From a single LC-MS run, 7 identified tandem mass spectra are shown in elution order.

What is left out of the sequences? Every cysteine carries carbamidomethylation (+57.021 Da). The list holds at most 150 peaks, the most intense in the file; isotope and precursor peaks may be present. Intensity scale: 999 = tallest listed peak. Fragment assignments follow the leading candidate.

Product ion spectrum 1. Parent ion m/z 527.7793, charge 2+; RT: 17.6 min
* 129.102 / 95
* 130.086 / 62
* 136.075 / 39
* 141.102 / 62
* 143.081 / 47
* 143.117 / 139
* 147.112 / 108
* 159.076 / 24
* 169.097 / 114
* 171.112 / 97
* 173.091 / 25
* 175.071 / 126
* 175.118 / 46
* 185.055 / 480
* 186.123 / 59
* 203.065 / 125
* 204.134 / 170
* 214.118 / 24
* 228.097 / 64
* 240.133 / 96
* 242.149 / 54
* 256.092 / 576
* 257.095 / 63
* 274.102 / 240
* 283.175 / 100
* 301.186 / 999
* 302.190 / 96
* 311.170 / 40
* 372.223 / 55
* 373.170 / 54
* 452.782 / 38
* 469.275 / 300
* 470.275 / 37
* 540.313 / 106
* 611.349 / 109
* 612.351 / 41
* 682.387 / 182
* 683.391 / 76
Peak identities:
m/z 147.112: y1
m/z 204.134: y2
m/z 301.186: y3
m/z 372.223: y4
m/z 469.275: y5
m/z 540.313: y6
m/z 611.349: y7
m/z 682.387: y8
m/z 203.065: b2
m/z 274.102: b3
m/z 373.170: b4
m/z 129.102: y1-H2O
m/z 130.086: y1-NH3
m/z 186.123: y2-H2O
m/z 283.175: y3-H2O
m/z 185.055: b2-H2O
m/z 256.092: b3-H2O
m/z 175.071: a2
m/z 141.102: int(AP-CO)
m/z 143.081: int(AA)
m/z 143.117: int(AV-CO)
m/z 159.076: int(SA)
m/z 169.097: int(AP)
m/z 171.112: int(AV)
m/z 214.118: int(AAA)
m/z 240.133: int(AAP)
m/z 242.149: int(AVA)
m/z 311.170: int(AAAP)
m/z 257.095: b3-H2O isotope
m/z 302.190: y3 isotope
m/z 470.275: y5 isotope
m/z 612.351: y7 isotope
m/z 683.391: y8 isotope
Call: DSAVAAAPAPGK - firm
Mass error: -1.4 ppm | Intensity explained: 96% | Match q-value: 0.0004 | Measured neutral mass: 1053.544 Da

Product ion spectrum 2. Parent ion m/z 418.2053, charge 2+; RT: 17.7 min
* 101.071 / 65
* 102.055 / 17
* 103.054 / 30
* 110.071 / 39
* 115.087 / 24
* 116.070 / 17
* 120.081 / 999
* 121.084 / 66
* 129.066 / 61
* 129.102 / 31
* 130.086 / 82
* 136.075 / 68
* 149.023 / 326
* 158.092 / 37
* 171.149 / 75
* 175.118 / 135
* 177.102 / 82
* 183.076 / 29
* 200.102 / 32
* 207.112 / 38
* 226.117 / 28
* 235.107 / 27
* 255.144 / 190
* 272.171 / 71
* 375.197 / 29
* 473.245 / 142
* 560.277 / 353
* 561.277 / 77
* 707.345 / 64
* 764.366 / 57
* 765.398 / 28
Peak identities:
m/z 175.118: y1
m/z 272.171: y2
m/z 473.245: y4
m/z 560.277: y5
m/z 707.345: y6
m/z 764.366: y7
m/z 129.066: b2
m/z 158.092: y1-NH3
m/z 255.144: y2-NH3
m/z 101.071: a2
m/z 207.112: int(FS-CO)
m/z 235.107: int(FS)
m/z 120.081: Imm-F
m/z 121.084: Imm-F isotope
m/z 561.277: y5 isotope
Call: AGFSSNPR - firm
Mass error: -2.8 ppm | Intensity explained: 72% | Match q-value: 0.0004 | Measured neutral mass: 834.396 Da

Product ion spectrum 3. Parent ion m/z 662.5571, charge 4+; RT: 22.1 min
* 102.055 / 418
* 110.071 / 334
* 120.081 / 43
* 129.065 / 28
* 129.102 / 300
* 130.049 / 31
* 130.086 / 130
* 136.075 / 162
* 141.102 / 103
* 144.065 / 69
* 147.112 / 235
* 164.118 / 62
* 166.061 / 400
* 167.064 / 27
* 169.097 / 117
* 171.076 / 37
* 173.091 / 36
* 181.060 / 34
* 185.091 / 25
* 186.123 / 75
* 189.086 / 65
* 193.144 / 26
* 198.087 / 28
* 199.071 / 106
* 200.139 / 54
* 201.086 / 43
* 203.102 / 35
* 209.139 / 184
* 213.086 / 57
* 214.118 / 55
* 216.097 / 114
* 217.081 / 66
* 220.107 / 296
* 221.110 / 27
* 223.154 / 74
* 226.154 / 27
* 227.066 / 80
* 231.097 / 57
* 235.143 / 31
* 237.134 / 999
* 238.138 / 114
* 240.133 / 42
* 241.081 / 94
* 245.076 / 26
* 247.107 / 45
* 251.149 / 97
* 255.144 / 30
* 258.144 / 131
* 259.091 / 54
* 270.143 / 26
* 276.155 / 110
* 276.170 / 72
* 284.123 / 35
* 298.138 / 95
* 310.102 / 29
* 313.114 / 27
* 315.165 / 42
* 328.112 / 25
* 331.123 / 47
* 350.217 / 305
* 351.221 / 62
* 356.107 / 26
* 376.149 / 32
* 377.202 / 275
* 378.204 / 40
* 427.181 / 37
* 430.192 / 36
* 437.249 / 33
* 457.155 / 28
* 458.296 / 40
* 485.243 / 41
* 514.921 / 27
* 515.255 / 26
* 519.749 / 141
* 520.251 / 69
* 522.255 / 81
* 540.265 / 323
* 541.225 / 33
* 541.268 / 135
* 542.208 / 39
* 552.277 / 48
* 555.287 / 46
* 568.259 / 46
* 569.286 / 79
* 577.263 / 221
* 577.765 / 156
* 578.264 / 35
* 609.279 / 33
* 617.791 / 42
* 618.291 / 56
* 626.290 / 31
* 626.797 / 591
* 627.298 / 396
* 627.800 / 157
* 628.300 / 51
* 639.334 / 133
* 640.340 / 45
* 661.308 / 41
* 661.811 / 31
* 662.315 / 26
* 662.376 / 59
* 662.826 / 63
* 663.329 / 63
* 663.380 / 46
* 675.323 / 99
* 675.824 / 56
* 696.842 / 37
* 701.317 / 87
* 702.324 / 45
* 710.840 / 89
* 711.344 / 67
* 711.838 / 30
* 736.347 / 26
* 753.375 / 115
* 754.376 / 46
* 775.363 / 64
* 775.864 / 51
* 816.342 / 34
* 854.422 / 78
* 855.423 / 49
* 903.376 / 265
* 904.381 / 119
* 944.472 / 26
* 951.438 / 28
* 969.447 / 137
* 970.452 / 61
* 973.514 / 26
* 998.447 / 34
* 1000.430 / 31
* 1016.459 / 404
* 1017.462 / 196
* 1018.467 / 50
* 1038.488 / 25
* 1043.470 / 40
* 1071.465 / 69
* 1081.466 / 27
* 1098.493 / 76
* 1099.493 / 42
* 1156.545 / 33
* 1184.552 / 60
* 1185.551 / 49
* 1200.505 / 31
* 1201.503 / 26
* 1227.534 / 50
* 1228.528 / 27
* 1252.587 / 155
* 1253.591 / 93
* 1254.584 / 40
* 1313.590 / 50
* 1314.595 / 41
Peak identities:
m/z 147.112: y1
m/z 276.155: y2
m/z 377.202: y3
m/z 540.265: y4
m/z 639.334: y5
m/z 753.375: y6
m/z 854.422: y7
m/z 969.447: y8
m/z 1098.493: y9
m/z 1227.534: y10
m/z 237.134: b2
m/z 350.217: b3
m/z 437.249: b4
m/z 552.277: b5
m/z 1038.488: b9
m/z 519.749: b9++
m/z 569.286: b10++
m/z 1252.587: b11
m/z 626.797: b11++
m/z 675.323: b12++
m/z 710.840: b13++
m/z 775.363: b14++
m/z 129.102: y1-H2O
m/z 130.086: y1-NH3
m/z 258.144: y2-H2O
m/z 522.255: y4-H2O
m/z 736.347: y6-NH3
m/z 951.438: y8-H2O
m/z 1081.466: y9-NH3
m/z 617.791: b11-H2O++
m/z 209.139: a2
m/z 141.102: int(PA-CO)
m/z 169.097: int(PA)
m/z 173.091: int(AE-CO)
m/z 185.091: int(DP-CO)
m/z 186.123: int(NV-CO)
m/z 189.086: int(SE-CO)
m/z 198.087: int(TN-H2O)
m/z 199.071: int(SE-H2O)
m/z 201.086: int(AE)
m/z 203.102: int(TE-CO)
m/z 213.086: int(DP)
m/z 214.118: int(NV)
m/z 216.097: int(TN)
m/z 217.081: int(SE)
m/z 223.154: int(HL-CO)
m/z 227.066: int(ED-H2O)
m/z 231.097: int(TE)
m/z 241.081: int(EE-H2O)
m/z 245.076: int(ED)
m/z 251.149: int(HL)
m/z 259.091: int(EE)
m/z 284.123: int(DPA)
m/z 298.138: int(PAE)
m/z 313.114: int(DTN-H2O)
m/z 315.165: int(TNV)
m/z 331.123: int(DTN)
m/z 427.181: int(PAEE)
m/z 430.192: int(DTNV)
m/z 485.243: int(RNVD)
m/z 542.208: int(PAEED)
m/z 102.055: Imm-E
m/z 110.071: Imm-H
m/z 136.075: Imm-Y
m/z 238.138: b2 isotope
m/z 351.221: b3 isotope
m/z 378.204: y3 isotope
m/z 520.251: b9++ isotope
m/z 541.268: y4 isotope
m/z 618.291: b11-H2O++ isotope
m/z 627.298: b11++ isotope
m/z 627.800: b11++ 2nd isotope
m/z 628.300: b11++ 3rd isotope
m/z 640.340: y5 isotope
m/z 675.824: b12++ isotope
m/z 711.344: b13++ isotope
m/z 754.376: y6 isotope
m/z 775.864: b14++ isotope
m/z 855.423: y7 isotope
m/z 970.452: y8 isotope
m/z 1099.493: y9 isotope
m/z 1228.528: y10 isotope
m/z 1253.591: b11 isotope
m/z 1254.584: b11 2nd isotope
Call: VHLSDSERNVDPAEEDTNVYTEK - firm
Mass error: -2.0 ppm | Intensity explained: 69% | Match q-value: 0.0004 | Measured neutral mass: 2646.199 Da

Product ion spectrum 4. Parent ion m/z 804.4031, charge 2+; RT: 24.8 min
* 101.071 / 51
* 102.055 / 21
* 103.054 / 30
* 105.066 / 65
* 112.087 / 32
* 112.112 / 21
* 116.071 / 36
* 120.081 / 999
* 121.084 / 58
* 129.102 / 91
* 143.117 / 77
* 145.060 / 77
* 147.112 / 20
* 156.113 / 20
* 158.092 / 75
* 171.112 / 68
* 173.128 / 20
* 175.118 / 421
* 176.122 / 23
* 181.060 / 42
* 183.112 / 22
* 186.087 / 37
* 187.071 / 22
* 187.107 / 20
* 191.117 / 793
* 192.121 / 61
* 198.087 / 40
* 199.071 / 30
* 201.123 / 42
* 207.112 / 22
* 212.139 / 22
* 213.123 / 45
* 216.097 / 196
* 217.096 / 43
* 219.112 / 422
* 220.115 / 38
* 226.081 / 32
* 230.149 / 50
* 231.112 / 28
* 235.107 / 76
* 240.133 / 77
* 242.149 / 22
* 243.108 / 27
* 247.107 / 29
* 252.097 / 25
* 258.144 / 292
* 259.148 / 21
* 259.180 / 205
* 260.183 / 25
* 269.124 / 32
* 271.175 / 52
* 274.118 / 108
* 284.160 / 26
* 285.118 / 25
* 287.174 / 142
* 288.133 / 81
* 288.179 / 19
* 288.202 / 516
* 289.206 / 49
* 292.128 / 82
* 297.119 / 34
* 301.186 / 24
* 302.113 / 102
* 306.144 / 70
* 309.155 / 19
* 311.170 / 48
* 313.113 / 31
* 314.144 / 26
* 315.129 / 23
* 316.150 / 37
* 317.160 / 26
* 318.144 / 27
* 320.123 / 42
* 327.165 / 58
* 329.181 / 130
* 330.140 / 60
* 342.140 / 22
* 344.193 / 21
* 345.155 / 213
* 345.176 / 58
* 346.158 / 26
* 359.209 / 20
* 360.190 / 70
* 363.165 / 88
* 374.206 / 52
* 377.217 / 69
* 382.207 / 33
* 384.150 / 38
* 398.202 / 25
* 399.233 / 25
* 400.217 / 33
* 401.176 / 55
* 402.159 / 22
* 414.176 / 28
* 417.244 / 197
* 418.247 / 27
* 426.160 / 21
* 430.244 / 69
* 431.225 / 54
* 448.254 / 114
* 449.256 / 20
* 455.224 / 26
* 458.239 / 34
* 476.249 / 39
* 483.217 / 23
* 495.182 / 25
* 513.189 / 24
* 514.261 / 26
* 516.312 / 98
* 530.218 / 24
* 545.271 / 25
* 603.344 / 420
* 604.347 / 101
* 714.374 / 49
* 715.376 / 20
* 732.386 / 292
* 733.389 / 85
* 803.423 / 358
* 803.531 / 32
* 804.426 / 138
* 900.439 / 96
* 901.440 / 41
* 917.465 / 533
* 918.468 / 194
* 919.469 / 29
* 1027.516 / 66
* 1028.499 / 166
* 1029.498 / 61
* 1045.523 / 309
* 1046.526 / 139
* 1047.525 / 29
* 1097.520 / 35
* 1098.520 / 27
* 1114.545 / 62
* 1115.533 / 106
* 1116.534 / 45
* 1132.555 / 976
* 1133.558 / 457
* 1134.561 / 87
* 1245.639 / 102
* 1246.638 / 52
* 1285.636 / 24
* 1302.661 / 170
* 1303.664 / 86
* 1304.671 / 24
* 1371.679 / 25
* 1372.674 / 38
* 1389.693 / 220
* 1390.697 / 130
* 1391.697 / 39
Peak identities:
m/z 175.118: y1
m/z 288.202: y2
m/z 417.244: y3
m/z 516.312: y4
m/z 603.344: y5
m/z 732.386: y6
m/z 917.465: y8
m/z 1045.523: y9
m/z 1132.555: y10
m/z 1245.639: y11
m/z 1302.661: y12
m/z 1389.693: y13
m/z 219.112: b2
m/z 306.144: b3
m/z 363.165: b4
m/z 476.249: b5
m/z 158.092: y1-NH3
m/z 271.175: y2-NH3
m/z 399.233: y3-H2O
m/z 400.217: y3-NH3
m/z 714.374: y6-H2O
m/z 900.439: y8-NH3
m/z 1027.516: y9-H2O
m/z 1028.499: y9-NH3
m/z 514.261: y9-H2O++
m/z 1114.545: y10-H2O
m/z 1115.533: y10-NH3
m/z 1285.636: y12-NH3
m/z 1371.679: y13-H2O
m/z 1372.674: y13-NH3
m/z 288.133: b3-H2O
m/z 345.155: b4-H2O
m/z 458.239: b5-H2O
m/z 545.271: b6-H2O
m/z 191.117: a2
m/z 448.254: a5
m/z 143.117: int(GL-CO)
m/z 145.060: int(SG)
m/z 171.112: int(GL)
m/z 173.128: int(LS-CO)
m/z 183.112: int(LS-H2O)
m/z 186.087: int(NA)
m/z 187.107: int(SV)
m/z 198.087: int(SQ-H2O)
m/z 201.123: int(LS)
m/z 207.112: int(FS-CO)
m/z 216.097: int(SQ)
m/z 217.096: int(FS-H2O)
m/z 235.107: int(FS)
m/z 240.133: int(SGL-H2O)
m/z 243.108: int(QN)
m/z 258.144: int(SGL)
m/z 274.118: int(FSG-H2O)
m/z 292.128: int(FSG)
m/z 297.119: int(NAE-H2O)
m/z 311.170: int(LSQ-H2O)
m/z 314.144: int(QNA)
m/z 315.129: int(NAE)
m/z 316.150: int(ESV)
m/z 329.181: int(LSQ)
m/z 330.140: int(SQN)
m/z 345.176: int(SGLS)
m/z 401.176: int(SQNA)
m/z 402.159: int(NAES)
m/z 101.071: Imm-Q
m/z 102.055: Imm-E
m/z 112.087: Imm-R-NH3
m/z 120.081: Imm-F
m/z 121.084: Imm-F isotope
m/z 176.122: y1 isotope
m/z 192.121: a2 isotope
m/z 220.115: b2 isotope
m/z 259.148: int(SGL) isotope
m/z 289.206: y2 isotope
m/z 346.158: b4-H2O isotope
m/z 418.247: y3 isotope
m/z 449.256: a5 isotope
m/z 604.347: y5 isotope
m/z 715.376: y6-H2O isotope
m/z 733.389: y6 isotope
m/z 901.440: y8-NH3 isotope
m/z 918.468: y8 isotope
m/z 919.469: y8 2nd isotope
m/z 1029.498: y9-NH3 isotope
m/z 1046.526: y9 isotope
m/z 1047.525: y9 2nd isotope
m/z 1116.534: y10-NH3 isotope
m/z 1133.558: y10 isotope
m/z 1134.561: y10 2nd isotope
m/z 1246.638: y11 isotope
m/z 1303.664: y12 isotope
m/z 1304.671: y12 2nd isotope
m/z 1390.697: y13 isotope
m/z 1391.697: y13 2nd isotope
Call: AFSGLSQNAESVELR - firm
Mass error: -2.1 ppm | Intensity explained: 82% | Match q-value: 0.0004 | Measured neutral mass: 1606.792 Da

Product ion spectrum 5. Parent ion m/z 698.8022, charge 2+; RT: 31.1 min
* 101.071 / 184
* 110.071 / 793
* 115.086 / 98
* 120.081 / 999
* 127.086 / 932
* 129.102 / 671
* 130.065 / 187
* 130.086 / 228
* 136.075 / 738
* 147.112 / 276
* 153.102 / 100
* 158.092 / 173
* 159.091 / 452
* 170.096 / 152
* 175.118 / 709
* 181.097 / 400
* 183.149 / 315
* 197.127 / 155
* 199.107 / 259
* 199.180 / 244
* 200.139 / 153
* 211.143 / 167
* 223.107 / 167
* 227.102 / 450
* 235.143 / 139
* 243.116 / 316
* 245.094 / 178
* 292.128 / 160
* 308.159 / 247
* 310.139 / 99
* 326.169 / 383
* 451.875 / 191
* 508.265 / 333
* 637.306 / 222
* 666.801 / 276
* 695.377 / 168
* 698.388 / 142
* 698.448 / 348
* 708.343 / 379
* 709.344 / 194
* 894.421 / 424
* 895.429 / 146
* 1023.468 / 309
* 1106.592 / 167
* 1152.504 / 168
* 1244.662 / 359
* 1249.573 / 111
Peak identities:
m/z 175.118: y1
m/z 508.265: y3
m/z 637.306: y4
m/z 708.343: y5
m/z 894.421: y6
m/z 1023.468: y7
m/z 1152.504: y8
m/z 245.094: b2
m/z 158.092: y1-NH3
m/z 181.097: b2-CH4SO
m/z 310.139: b3-CH4SO
m/z 666.801: parent-CH4SO++
m/z 120.081: Imm-F
m/z 159.091: Imm-W
m/z 709.344: y5 isotope
m/z 895.429: y6 isotope
Call: M[Oxidation]PEEWAEWFR - firm
Mass error: -1.4 ppm | Intensity explained: 38% | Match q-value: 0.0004 | Measured neutral mass: 1395.590 Da

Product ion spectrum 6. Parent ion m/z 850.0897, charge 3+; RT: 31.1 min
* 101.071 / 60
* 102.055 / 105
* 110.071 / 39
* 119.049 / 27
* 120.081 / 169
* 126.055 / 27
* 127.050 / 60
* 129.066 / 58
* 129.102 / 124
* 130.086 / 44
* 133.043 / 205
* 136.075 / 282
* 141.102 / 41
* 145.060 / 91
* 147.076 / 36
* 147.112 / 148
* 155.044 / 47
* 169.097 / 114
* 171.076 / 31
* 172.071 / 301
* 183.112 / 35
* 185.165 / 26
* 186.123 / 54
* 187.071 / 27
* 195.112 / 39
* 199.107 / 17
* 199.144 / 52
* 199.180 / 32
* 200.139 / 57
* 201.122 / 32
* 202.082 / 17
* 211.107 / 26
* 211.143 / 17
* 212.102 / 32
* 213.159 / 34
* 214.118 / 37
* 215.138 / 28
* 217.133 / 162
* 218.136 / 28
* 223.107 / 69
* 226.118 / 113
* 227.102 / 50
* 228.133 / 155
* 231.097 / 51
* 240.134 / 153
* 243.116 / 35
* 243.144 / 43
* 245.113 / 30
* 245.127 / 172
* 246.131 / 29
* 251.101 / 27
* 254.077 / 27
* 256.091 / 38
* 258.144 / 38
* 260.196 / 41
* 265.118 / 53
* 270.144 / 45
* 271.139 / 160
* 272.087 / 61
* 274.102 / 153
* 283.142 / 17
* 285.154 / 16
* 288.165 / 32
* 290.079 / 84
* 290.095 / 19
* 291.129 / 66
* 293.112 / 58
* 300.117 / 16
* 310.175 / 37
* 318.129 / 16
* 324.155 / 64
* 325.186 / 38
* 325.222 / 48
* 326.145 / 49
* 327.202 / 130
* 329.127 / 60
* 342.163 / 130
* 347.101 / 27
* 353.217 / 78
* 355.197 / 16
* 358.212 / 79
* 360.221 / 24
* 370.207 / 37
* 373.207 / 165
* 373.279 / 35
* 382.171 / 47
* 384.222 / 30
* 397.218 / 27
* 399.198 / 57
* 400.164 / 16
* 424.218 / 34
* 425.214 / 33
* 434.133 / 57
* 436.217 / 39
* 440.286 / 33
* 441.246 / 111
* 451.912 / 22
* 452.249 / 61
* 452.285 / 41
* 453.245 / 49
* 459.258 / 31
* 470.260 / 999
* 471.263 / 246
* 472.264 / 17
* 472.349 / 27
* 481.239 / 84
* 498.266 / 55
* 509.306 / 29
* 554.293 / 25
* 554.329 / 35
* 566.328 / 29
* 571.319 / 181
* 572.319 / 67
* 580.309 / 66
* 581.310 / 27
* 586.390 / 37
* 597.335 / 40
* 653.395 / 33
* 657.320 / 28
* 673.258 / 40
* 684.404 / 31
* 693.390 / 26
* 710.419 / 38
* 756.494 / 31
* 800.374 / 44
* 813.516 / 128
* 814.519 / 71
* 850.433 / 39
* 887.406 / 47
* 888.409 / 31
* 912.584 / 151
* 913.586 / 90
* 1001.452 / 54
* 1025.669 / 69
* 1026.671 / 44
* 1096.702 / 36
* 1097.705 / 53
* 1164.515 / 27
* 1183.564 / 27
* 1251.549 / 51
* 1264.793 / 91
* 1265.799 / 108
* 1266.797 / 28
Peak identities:
m/z 147.112: y1
m/z 373.207: y3
m/z 470.260: y4
m/z 800.374: y7
m/z 887.406: y8
m/z 1001.452: y9
m/z 1164.515: y10
m/z 1251.549: y11
m/z 172.071: b2
m/z 271.139: b3
m/z 399.198: b4
m/z 498.266: b5
m/z 597.335: b6
m/z 710.419: b7
m/z 129.102: y1-H2O
m/z 130.086: y1-NH3
m/z 258.144: y2-H2O
m/z 355.197: y3-H2O
m/z 452.249: y4-H2O
m/z 155.044: b2-NH3
m/z 382.171: b4-NH3
m/z 481.239: b5-NH3
m/z 580.309: b6-NH3
m/z 693.390: b7-NH3
m/z 243.144: a3
m/z 300.117: int(TES-H2O)
m/z 318.129: int(TES)
m/z 324.155: int(PPE)
m/z 327.202: int(VQV)
m/z 358.212: int(IPF)
m/z 440.286: int(QVVI)
m/z 441.246: int(NVQV)
m/z 459.258: int(PFLT)
m/z 101.071: Imm-Q
m/z 102.055: Imm-E
m/z 120.081: Imm-F
m/z 136.075: Imm-Y
m/z 471.263: y4 isotope
m/z 472.264: y4 2nd isotope
m/z 581.310: b6-NH3 isotope
m/z 888.409: y8 isotope
Call: GNVQVVIPFLTESYNSSQDPPEK - firm
Mass error: -0.8 ppm | Intensity explained: 43% | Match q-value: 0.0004 | Measured neutral mass: 2547.247 Da

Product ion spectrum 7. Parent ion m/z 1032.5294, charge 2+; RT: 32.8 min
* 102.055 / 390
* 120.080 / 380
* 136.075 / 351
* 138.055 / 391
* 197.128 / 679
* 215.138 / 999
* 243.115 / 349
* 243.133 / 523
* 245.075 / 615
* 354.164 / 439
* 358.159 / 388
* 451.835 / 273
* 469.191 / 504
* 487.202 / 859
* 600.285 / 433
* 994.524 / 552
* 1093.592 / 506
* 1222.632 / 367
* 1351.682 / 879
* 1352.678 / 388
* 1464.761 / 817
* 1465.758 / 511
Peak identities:
m/z 994.524: y8
m/z 1093.592: y9
m/z 1222.632: y10
m/z 1351.682: y11
m/z 1464.761: y12
m/z 243.133: b2
m/z 487.202: b4
m/z 600.285: b5
m/z 354.164: b3-H2O
m/z 469.191: b4-H2O
m/z 102.055: a1
m/z 215.138: a2
m/z 245.075: int(ED)
m/z 358.159: int(IED)
m/z 136.075: Imm-Y
m/z 1352.678: y11 isotope
m/z 1465.758: y12 isotope
Call: EIEDIIEEVTANYIREK - good
Mass error: +1.0 ppm | Intensity explained: 82% | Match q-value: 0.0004 | Measured neutral mass: 2063.044 Da

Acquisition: Sample source (organism): Equus caballus. Synovial fluid from horses with varying osteoarthritis severity was analysed by label-free proteomics, both native and after ProteoMiner depletion. The study aims to find protein markers that stratify osteoarthritis severity. Conditions of this sample: material: synovial fluid; extract: ProteoMiner depleted. Protease used: trypsin. The experiment used Q Exactive as its mass spectrometer.